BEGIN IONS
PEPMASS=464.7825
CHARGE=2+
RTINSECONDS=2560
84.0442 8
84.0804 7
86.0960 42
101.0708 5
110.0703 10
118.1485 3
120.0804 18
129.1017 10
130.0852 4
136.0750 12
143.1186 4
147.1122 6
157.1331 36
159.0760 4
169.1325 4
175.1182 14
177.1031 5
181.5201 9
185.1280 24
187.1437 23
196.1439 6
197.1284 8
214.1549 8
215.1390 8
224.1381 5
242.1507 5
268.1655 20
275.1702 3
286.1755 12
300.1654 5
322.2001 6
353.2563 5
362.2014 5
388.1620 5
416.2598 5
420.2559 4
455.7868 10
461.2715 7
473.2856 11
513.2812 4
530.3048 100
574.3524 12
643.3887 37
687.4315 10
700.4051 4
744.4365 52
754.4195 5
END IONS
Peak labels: [(175.1182, "y1 +R"), (416.2598, "y4 +VAA"), (473.2856, "y5 +G"), (530.3048, "y6 +G"), (643.3887, "y7 +L"), (322.2001, "y7^2"), (744.4365, "y8 +T"), (185.1280, "b2 +AL"), (286.1755, "b3 +T"), (300.1654, "y3-NH3"), (513.2812, "y6-NH3"), (420.2559, "y9-H2O^2"), (268.1655, "b3-H2O"), (157.1331, "a2"), (187.1437, "internal LT-CO"), (197.1284, "internal LT-H2O"), (215.1390, "internal LT"), (242.1507, "internal VAA"), (86.0960, "imm(L/I)")]
Proposed peptide: ALTLGGVAAR, firm
Formula: C40H73N13O12
Mass error: +0.3 ppm
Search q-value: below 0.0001
Taxon: Toxoplasma gondii
Precursor neutral mass: 927.550 Da
Stretches of unproven order: A1-L2, V7-A9

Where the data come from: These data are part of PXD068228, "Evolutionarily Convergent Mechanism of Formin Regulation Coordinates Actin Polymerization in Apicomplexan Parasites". Organism of origin: Toxoplasma gondii ME49. Experimental condition: strain: ME49; extract: in-gel tryptic digest. Enzymatic digestion was performed using trypsin. The data come from Orbitrap Eclipse.